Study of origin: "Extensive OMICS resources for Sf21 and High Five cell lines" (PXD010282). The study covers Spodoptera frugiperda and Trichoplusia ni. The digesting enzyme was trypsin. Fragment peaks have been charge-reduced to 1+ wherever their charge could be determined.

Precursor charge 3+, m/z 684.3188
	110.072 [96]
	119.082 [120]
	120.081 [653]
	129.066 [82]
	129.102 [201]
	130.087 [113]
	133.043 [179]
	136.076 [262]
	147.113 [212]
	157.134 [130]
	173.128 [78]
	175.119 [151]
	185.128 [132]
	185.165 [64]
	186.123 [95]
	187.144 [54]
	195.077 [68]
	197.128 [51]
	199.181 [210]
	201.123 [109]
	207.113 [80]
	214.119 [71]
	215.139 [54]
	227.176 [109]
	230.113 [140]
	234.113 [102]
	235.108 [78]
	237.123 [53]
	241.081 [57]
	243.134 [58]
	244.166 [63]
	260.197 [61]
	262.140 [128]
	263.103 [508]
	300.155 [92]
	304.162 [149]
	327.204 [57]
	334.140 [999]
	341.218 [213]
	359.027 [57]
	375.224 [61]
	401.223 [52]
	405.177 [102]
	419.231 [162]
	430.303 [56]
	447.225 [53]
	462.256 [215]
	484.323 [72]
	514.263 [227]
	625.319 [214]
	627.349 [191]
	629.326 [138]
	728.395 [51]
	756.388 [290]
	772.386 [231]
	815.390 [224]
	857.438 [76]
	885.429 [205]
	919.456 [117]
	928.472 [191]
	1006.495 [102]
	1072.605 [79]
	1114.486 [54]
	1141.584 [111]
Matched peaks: 120.081: imm F, 756.388: b6, 136.076: imm Y, 772.386: y6, 514.263: b4, 462.256: y4, 625.319: y5, 147.113: y1, 885.429: b7, 129.102: y1-H2O, 627.349: b5, 133.043: imm C(cam), 262.140: y2, 919.456: y7, 130.087: y1-NH3, 1006.495: y8, 857.438: a7, 375.224: y3, 1114.486: b9-H2O, 728.395: a6
Assignment: ERLDLEEC[+57.0215]SFFYSLDK
Estimated probability: 99%
Competing matches: none in contention
Modifications: carbamidomethylation on C8; Molecular formula: C91H135N21O31S; Theoretical neutral mass: 2049.9354 Da; Precursor error: -0.4 ppm; Explained intensity: 40%; Backbone bonds with an ion: 12 of 15; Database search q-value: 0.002; Residues the ladder does not order: E1-D4